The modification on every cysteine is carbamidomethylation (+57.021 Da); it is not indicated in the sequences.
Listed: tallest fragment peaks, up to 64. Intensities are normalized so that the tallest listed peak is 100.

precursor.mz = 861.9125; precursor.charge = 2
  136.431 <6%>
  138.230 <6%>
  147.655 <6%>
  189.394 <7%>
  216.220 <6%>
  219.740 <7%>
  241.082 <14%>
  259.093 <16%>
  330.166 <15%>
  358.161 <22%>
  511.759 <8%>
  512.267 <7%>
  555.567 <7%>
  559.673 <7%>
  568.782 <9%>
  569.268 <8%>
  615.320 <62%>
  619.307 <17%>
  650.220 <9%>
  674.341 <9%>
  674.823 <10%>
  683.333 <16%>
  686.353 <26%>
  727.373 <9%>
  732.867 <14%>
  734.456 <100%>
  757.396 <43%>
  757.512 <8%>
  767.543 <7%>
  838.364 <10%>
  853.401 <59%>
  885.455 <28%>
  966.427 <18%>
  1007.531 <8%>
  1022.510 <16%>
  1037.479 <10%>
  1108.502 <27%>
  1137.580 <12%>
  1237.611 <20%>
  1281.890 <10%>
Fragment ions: 615.320 y6, 686.353 y7 +A, 757.396 y8 +A, 885.455 y9 +Q, 1022.510 y10 +H, 511.759 y10++, 568.782 y11++ +N, 1237.611 y12 +T, 619.307 y12++, 683.333 y13++ +Q, 732.867 y14++ +V, 259.093 b2 +(ac)-SE, 358.161 b3 +V, 838.364 b7, 966.427 b8 +Q, 1108.502 b10 +AA, 674.823 y13-NH3++, 241.082 b2-H2O, 330.166 a3, 853.401 precursor-NH3++
Proposed peptides:
1. (ac)-SEVQTNHQAAPNAASR	high, 99%
Modified residues: acetylation on the N-terminus | Theoretical neutral mass: 1721.8081 Da | Precursor error: +1.3 ppm | Bonds covered: 9 of 15 | Source protein: Chemotaxis protein CheW (C7S16_3797, A0AAW9D243) | Measured neutral mass: 1721.810 Da | Order not fixed by the main ion series: S1-E2, P11-R16

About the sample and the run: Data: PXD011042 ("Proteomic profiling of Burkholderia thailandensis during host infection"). Organisms in this study: Homo sapiens and Burkholderia thailandensis. Recorded for this sample: extract: total lysate (input); fraction: gel band 9. Protease: trypsin. Spectra from Q Exactive.